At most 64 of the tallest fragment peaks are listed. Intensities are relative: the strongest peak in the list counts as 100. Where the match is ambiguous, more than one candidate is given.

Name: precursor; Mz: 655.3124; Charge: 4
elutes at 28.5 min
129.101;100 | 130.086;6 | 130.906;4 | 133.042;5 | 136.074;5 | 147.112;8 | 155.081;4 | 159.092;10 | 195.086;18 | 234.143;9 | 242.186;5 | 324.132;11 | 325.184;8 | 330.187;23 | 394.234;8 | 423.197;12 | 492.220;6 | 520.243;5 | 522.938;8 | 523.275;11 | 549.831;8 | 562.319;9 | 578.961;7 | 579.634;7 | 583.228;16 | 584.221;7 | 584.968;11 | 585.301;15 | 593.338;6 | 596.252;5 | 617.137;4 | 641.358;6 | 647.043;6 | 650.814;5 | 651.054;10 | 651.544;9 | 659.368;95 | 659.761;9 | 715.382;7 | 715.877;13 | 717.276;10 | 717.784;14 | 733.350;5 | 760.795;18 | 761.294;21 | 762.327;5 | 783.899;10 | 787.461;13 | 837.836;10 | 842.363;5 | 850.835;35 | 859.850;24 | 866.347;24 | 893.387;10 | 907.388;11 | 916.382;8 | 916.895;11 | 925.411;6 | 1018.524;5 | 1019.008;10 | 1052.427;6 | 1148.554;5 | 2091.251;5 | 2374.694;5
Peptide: HGEVC(cam)PADWHEDSPTIKPGVATSK
Confidence in the match: firm, 99%
Close rivals: none close
Modifications: carbamidomethylation on C5; Formula: C113H172N32O38S; Calculated monoisotopic mass: 2617.2231 Da; Explained intensity: 80%; Backbone bonds with an ion: 16 of 23; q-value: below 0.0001
Assignments: y1 147.112 | y2 234.143 | y6 562.319 | y7 659.368 | y7(2+) 330.187 | y8 787.461 | y8(2+) 394.234 | y11(2+) 549.831 | y12(2+) 593.338 | y14(2+) 715.382 | y15(2+) 783.899 | y15(3+) 522.938 | y16(3+) 584.968 | b2 195.086 | b3 324.132 | b4 423.197 | b5 583.228 | b8 866.347 | b9 1052.427 | b11(2+) 659.761 | b12(2+) 717.276 | b13(2+) 760.795 | b15(2+) 859.850 | b16(2+) 916.382 | y1-H2O 129.101 | y1-NH3 130.086 | y3-H2O(2+) 159.092 | y7-H2O 641.358 | b15-H2O(2+) 850.835 | b16-H2O(2+) 907.388 | prec-H2O(4+) 650.814 | prec-NH3(4+) 651.054 | internal-PG 155.081 | internal-IK 242.186 | internal-PGVA 325.184 | Imm-C(cam) 133.042 | y15(3+) M+1 523.275 | y16(3+) M+1 585.301 | b12(2+) M+1 717.784 | b13(2+) M+1 761.294

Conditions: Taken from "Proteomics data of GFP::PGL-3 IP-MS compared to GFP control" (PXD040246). In terms of species, the sample is from Caenorhabditis elegans. Experimental condition: material: embryos; treatment: heat stress (26 °C); extract: GFP-Trap immunoprecipitation. Protease for the digest: trypsin. Spectra were acquired by HCD fragmentation; the instrument was Orbitrap Exploris 480.